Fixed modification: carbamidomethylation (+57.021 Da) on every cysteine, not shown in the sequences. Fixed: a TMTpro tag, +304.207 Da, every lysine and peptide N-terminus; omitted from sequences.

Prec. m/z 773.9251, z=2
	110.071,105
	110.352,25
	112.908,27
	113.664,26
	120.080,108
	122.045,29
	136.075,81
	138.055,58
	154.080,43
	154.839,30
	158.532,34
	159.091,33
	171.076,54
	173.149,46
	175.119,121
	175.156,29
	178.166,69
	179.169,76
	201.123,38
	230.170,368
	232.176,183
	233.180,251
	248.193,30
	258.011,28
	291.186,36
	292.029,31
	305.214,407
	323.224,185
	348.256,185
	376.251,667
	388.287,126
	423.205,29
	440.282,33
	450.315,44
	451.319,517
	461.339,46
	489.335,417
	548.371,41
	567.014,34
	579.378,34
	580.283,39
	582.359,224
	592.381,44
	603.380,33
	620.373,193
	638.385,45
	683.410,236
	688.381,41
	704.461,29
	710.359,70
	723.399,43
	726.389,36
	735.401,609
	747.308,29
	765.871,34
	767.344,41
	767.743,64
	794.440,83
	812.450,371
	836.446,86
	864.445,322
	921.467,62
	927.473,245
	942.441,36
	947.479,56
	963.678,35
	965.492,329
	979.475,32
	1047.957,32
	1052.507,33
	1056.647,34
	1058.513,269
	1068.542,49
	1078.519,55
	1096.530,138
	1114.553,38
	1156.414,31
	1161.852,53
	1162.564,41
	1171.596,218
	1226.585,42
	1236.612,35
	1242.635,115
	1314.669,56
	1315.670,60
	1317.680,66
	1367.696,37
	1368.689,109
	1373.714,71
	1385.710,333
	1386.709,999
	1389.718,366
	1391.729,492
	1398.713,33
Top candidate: ALMDETMK [confident]
Modified residues: only the fixed ones
Formula: C54[13C]14H117N11[15N]4O20S2
Calculated monoisotopic mass: 1545.8392 Da
Bonds covered: 7 of 7
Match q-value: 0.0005
From protein: Apolipoprotein E (APOE, P02649)
Taxon: Homo sapiens
Measured neutral mass: 1545.836 Da
Peak assignments:
tag ion: 305.214
a(1): 348.256
b(1): 376.251
y(1): 451.319
a(2): 461.339
b(2): 489.335
y(2): 582.359
a(3): 592.381
b(3): 620.373
y(3): 683.410
b(4): 735.401
y(4)-H2O: 794.440
y(4): 812.450
a(5): 836.446
b(5): 864.445
y(5): 927.473
b(6)-H2O: 947.479
b(6): 965.492
y(6): 1058.513
a(7): 1068.542
b(7)-H2O: 1078.519
b(7): 1096.530
y(7): 1171.596

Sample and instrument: Organism(s): Homo sapiens. The peptides result from digestion with trypsin. The mass spectrometer used was Orbitrap Exploris 480, with HCD as the fragmentation method.